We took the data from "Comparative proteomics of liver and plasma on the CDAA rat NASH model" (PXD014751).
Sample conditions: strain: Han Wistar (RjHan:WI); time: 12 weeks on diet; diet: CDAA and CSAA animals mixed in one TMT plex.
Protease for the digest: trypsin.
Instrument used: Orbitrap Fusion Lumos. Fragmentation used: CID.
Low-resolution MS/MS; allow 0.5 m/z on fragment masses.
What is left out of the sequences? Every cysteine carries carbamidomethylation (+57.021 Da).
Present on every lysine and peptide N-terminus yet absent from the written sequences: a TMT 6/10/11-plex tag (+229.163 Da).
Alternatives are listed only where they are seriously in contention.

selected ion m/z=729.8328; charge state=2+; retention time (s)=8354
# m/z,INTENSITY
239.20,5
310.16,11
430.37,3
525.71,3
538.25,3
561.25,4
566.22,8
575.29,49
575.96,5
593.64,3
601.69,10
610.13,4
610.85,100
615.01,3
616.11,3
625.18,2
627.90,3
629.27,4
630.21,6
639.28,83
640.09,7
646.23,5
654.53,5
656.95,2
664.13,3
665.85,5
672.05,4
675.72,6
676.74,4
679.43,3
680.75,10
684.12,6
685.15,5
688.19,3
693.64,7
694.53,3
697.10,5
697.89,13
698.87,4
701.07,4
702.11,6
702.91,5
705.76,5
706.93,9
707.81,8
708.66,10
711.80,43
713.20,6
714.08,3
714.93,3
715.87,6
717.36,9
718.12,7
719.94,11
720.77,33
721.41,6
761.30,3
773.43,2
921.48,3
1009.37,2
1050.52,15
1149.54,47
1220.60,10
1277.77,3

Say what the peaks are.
{"b8": 1149.54, "precursor-H2O++": 720.77, "b7": 1050.52, "y3": 310.16, "b9": 1220.60, "y2": 239.20, "b4": 646.23, "y5": 538.25, "b5": 761.30, "b2": 430.37, "b6": 921.48}

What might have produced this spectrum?
SLSEDCEVAGY (99%)

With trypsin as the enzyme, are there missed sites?
It has none.

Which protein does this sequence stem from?
Cytochrome P450 4V2 (Cyp4v2, A2RRT9), residues 401 to 411.